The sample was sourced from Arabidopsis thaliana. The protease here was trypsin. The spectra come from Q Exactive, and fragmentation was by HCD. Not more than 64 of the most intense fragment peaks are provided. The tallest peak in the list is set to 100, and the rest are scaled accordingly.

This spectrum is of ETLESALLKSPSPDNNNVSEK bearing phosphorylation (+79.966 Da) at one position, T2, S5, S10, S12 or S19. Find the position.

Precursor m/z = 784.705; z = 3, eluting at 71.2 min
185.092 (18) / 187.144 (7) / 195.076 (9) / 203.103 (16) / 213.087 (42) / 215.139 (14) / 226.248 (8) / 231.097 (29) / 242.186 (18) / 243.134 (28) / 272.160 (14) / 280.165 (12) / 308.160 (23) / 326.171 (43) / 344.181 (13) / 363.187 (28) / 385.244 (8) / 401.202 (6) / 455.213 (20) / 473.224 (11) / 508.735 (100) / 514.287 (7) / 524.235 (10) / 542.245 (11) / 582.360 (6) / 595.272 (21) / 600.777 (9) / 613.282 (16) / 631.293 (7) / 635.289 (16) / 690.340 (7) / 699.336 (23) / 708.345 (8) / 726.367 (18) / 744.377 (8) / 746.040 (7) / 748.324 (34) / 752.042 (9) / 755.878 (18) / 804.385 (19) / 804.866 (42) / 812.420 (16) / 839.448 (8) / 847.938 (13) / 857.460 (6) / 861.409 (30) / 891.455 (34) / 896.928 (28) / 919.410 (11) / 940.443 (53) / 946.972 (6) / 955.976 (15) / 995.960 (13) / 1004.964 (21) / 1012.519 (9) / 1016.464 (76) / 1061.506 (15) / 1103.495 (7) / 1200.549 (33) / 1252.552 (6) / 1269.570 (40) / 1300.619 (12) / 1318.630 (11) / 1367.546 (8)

The location is S10: ETLESALLKS[Phospho]PSPDNNNVSEK. Compatible with y11 2+ at 600.777 and y11 at 1200.549: S10. Not compatible: S12. Evidence: y13 2+ at 748.324, y14 2+ at 804.866 and y15 2+ at 861.409. Fits S10. Does not fit S5. The site that agrees with y13 2+ at 748.324, y14 2+ at 804.866 and y17 2+ at 940.443 is S10 and not T2.

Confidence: firm, 99%
Fragment matches: y3 = 363.187 | y6 = 690.340 | y7 = 804.385 | y8 = 919.410 | y9 = 1016.464 | y9 2+ = 508.735 | y10 = 1103.495 | y11 = 1200.549 | y11 2+ = 600.777 | y12 = 1367.546 | y13 2+ = 748.324 | y14 2+ = 804.866 | y15 2+ = 861.409 | y16 2+ = 896.928 | y17 2+ = 940.443 | y18 2+ = 1004.964 | y19 2+ = 1061.506 | b2 = 231.097 | b3 = 344.181 | b4 = 473.224 | b6 = 631.293 | b7 = 744.377 | b8 = 857.460 | y12-H3PO4 = 1269.570 | y12-H3PO4 2+ = 635.289 | y13-H3PO4 2+ = 699.336 | y14-H3PO4 2+ = 755.878 | y15-H3PO4 2+ = 812.420 | y16-H3PO4 2+ = 847.938 | y17-H3PO4 2+ = 891.455 | y18-H3PO4 2+ = 955.976 | y18-H2O 2+ = 995.960 | y19-H3PO4 2+ = 1012.519 | b2-H2O = 213.087 | b3-H2O = 326.171 | b4-H2O = 455.213 | b5-H2O = 542.245 | b6-H2O = 613.282 | b7-H2O = 726.367 | b8-H2O = 839.448 | b12-H2O = 1318.630 | b13-H2O 2+ = 708.345 | a2 = 203.103 | p-H3PO4 3+ = 752.042 | int PS = 185.092 | int TL-CO = 187.144 | int TL = 215.139 | int LK = 242.186 | int LE = 243.134 | int SAL = 272.160 | int SALL = 385.244 | int LESA = 401.202